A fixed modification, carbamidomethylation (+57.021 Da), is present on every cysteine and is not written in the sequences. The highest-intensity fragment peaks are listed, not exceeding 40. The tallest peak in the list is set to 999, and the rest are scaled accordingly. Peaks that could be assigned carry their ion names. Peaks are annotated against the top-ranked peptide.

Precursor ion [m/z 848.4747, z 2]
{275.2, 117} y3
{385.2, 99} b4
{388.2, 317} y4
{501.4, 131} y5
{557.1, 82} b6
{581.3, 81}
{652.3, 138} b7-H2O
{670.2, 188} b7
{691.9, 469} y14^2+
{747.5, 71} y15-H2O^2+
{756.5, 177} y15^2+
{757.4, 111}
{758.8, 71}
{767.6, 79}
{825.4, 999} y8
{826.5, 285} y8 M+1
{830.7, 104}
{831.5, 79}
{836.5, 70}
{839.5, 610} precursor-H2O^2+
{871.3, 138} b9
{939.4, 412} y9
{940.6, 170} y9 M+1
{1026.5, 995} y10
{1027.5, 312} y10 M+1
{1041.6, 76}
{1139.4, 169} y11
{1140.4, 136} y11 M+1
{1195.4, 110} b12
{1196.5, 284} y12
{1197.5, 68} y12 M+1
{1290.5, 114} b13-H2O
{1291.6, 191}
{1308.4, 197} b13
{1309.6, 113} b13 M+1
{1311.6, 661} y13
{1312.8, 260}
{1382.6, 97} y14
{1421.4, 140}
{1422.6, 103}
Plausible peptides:
- IAEAN[+0.9840]GLSNPNLIIAGK, 98%
Modified residues: deamidation on N5
Calculated mass: 1694.9203 Da
Mass error: +8.6 ppm
Share of listed intensity explained: 85%
Bonds covered: 11 of 16
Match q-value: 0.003
Protein's organism: Lactiplantibacillus plantarum
Residues the ladder does not order: I1-A2, P10-L12, A15-K17

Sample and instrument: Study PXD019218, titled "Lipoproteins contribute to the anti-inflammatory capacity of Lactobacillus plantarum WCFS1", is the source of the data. In terms of species, the sample is from Lactiplantibacillus plantarum WCFS1. Lactobacillus plantarum WCFS1 wild type and its lgt (prolipoprotein diacylglyceryl transferase) deletion mutant were compared by proteomics of culture supernatant proteins. The aim was to see how loss of lipoprotein acylation changes the secreted proteins, including release of lipoproteins. Recorded for this sample: strain: WCFS1; material: culture supernatant proteins; medium: chemically defined medium; extract: TCA precipitation, SDS-PAGE gel slices; genotype: lgt deletion mutant; fraction: gel slice 5. The protease here was trypsin. Precursors were fragmented using CID; instrument: LTQ Orbitrap. Fragment m/z values are accurate only to about 0.5.